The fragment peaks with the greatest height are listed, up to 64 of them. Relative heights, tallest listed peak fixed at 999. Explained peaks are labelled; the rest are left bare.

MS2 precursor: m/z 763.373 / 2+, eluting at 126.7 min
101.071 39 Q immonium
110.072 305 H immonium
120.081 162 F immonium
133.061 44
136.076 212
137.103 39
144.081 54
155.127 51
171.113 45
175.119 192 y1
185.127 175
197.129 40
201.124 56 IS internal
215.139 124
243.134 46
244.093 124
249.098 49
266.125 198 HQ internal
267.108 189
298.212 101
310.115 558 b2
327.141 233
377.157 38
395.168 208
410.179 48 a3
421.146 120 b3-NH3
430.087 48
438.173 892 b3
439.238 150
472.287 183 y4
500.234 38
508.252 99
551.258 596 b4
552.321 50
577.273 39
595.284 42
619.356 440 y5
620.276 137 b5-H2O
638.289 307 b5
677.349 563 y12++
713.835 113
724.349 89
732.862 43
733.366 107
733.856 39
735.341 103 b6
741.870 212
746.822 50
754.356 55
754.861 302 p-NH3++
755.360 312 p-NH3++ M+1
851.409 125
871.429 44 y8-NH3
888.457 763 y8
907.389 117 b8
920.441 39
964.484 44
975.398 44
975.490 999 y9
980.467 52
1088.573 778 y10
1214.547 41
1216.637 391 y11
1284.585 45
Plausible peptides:
1. (+43.01)-EHQISPGDFPSLR [0.99]
Explained intensity: 72% | Bonds covered: 9 of 12 | Organism: Homo sapiens | Order not shown by the fragments: G7-D8, P10-L12

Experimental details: The sample analysed here came from Homo sapiens. Conditions of this sample: material: cells; strain: 143B.TK- and its rho0 derivative (mixed); method: SILAC labelling, Q Exactive; silac mix: rho0 cells versus parental 143B.TK- cells. For digestion, trypsin was used. The fragments were produced by HCD.